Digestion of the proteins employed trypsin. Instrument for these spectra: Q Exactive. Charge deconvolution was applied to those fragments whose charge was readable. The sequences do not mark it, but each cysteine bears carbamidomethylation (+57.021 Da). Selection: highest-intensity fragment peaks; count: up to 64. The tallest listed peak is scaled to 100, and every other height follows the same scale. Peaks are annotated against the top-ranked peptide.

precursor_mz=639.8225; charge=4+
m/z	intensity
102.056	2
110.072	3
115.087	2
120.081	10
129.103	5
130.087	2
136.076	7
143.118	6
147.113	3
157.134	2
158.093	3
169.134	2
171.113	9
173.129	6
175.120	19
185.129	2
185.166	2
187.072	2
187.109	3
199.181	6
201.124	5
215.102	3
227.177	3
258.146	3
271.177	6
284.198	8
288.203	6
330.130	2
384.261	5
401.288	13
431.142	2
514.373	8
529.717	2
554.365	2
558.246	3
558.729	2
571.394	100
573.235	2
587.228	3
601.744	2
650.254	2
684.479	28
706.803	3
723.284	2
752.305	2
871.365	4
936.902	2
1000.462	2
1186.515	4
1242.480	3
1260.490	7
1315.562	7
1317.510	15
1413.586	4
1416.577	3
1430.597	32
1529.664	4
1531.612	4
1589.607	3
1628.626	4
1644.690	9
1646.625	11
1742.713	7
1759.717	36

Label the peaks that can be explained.
y(1) +R 175.120, y(2) +L 288.203, y(3) +L 401.288, y(4) +I 514.373, y(5) +G 571.394, y(6) +I 684.479, b(2) +IG 171.113, b(3) +S 258.146, b(10) 1000.462, b(11)^2 +D 558.246, b(12) +A 1186.515, b(13) +E 1315.562, b(14) +D 1430.597, b(15) +V 1529.664, b(16) +D 1644.690, b(17) +D 1759.717, b(18)^2 +L 936.902, y(1)-NH3 158.093, y(2)-NH3 271.177, y(3)-NH3 384.261, y(5)-NH3 554.365, b(14)-H2O^2 706.803, b(17)-H2O^2 871.365, a(2) 143.118, internal DA 187.072, internal DV-CO 187.109, internal LI-CO 199.181, internal DV 215.102, internal LI 227.177, internal LIG 284.198, internal DVD 330.130, internal DAED 431.142, Imm-E 102.056, Imm-H 110.072

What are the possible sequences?
IGSGPQDHAHDAEDVDDLIGILLR
How sure: 99%
Close rivals: none close

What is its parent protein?
Paraflagellar rod component (Tb10.6k15.0140, Q389W3), residues 76 to 99.

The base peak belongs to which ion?
Identity of m/z 571.394: y(5) - the last 5 residues (GILLR), charge 1+.

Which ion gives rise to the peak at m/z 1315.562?
The peak at m/z 1315.562 is assigned to b(13), which represents the first 13 residues (IGSGPQDHAHDAE), charge 1+.